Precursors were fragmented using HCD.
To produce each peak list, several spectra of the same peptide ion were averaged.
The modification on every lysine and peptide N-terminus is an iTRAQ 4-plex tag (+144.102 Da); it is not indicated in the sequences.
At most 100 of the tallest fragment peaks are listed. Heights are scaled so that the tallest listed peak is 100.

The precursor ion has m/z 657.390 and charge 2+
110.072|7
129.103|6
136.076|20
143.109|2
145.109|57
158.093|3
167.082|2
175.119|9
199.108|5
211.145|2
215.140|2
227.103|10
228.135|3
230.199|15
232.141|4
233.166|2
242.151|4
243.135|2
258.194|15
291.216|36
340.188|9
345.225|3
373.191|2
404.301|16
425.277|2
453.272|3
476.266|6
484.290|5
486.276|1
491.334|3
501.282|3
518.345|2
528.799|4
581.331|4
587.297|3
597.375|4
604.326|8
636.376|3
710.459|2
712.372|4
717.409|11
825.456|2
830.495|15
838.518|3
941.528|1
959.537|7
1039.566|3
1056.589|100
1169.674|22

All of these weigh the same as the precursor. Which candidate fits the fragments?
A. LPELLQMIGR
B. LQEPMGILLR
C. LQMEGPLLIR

Candidate A, LPELLQMIGR. The b and y ion matches total 15 for A, 4 for B and 4 for C.

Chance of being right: 0.99
Annotated peaks: 145.109 [whole tag], 158.093 [y1-NH3], 175.119 [y1], 199.108 [internal PE-CO], 215.140 [internal EL-CO], 227.103 [internal PE], 230.199 [a1], 232.141 [y2], 242.151 [internal LQ], 243.135 [internal EL], 258.194 [b1], 340.188 [internal PEL], 345.225 [y3], 373.191 [internal LQM], 453.272 [internal PELL], 476.266 [y4], 484.290 [b3], 486.276 [internal LLQM], 528.799 [y9^2+], 581.331 [internal PELLQ], 587.297 [y5-NH3], 597.375 [b4], 604.326 [y5], 710.459 [b5], 712.372 [internal PELLQM], 717.409 [y6], 830.495 [y7], 838.518 [b6], 941.528 [y8-H2O], 959.537 [y8], 1039.566 [y9-NH3], 1056.589 [y9]